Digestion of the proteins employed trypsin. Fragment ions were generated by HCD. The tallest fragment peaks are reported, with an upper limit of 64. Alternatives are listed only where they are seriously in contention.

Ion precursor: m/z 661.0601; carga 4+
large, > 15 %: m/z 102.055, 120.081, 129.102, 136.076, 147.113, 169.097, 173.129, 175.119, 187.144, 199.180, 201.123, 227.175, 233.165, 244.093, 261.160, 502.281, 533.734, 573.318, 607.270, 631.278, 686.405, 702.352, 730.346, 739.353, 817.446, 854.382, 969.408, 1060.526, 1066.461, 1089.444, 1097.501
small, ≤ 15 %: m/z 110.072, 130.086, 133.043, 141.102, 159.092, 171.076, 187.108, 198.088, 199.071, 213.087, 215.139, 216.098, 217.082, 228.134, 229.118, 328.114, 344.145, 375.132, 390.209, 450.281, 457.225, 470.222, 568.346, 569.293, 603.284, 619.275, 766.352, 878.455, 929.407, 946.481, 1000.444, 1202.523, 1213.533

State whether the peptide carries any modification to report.
Yes (carbamidomethylation on C18).

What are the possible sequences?
DRTSGNVEDDLIIFPDDC(+57.02)EFKR
Assignment confidence: 98%
Could also be: none found

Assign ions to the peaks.
y1 = 175.119 | y3 = 450.281 | y5 = 739.353 | y6 = 854.382 | y7 = 969.408 | y8 = 1066.461 | y8(2+) = 533.734 | y9 = 1213.533 | y9(2+) = 607.270 | b6 = 631.278 | b7 = 730.346 | b10 = 1089.444 | b11 = 1202.523 | a6 = 603.284 | a7 = 702.352 | internal PDD = 328.114 | internal VED = 344.145 | internal DDLI = 457.225 | immonium E = 102.055 | immonium F = 120.081 | immonium C(cam) = 133.043

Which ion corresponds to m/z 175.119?
m/z 175.119: y1, the last residue (R), charge 1+.

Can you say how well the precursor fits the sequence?
The theoretical m/z is 661.0604, which gives an error of -0.5 ppm.

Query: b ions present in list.
b6, b7, b10 and b11.